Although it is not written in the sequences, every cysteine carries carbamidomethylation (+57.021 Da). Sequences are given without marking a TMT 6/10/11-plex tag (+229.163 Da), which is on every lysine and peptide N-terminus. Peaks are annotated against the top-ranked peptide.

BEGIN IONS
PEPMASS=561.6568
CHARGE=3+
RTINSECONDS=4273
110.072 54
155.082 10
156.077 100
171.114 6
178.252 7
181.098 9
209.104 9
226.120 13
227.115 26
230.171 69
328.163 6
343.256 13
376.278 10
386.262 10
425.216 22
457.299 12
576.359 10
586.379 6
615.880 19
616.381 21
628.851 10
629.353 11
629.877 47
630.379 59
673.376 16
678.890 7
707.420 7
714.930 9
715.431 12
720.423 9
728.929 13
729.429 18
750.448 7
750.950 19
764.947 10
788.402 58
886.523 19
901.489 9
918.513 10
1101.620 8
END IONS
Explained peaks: y1 at 156.077, y2 at 227.115, y3 at 328.163, y4 at 425.216, b1 at 343.256, b2 at 457.299, b4 at 673.376, b5 at 788.402, b6 at 901.489, b7++ at 629.877, b9++ at 728.929, y2-H2O at 209.104, int(DIK) at 586.379, Imm-H at 110.072, cleaved tag at 230.171, b7++ M+1 at 630.379, b9++ M+1 at 729.429
Interpretation: LNTDDIKPTAH
Confidence: 99%
Modified residues: only the fixed ones; Elemental formula: C68[13C]8H125N17[15N]2O23; Theoretical neutral mass: 1681.9405 Da; Precursor mass error: +4.8 ppm; Intensity explained: 68%; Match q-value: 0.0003; Cleavage: one end was not made by the enzyme; Residues the ladder does not order: T3-D4

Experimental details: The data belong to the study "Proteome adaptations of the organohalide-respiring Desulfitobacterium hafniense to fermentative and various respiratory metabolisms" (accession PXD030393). Species: Desulfitobacterium hafniense DCB-2. Sample details: strain: DCB-2; material: cells; extract: OFF-Gel peptide fraction; fraction: 04. Proteolysis was carried out with trypsin. Which instrument and fragmentation? Orbitrap Fusion Lumos and HCD.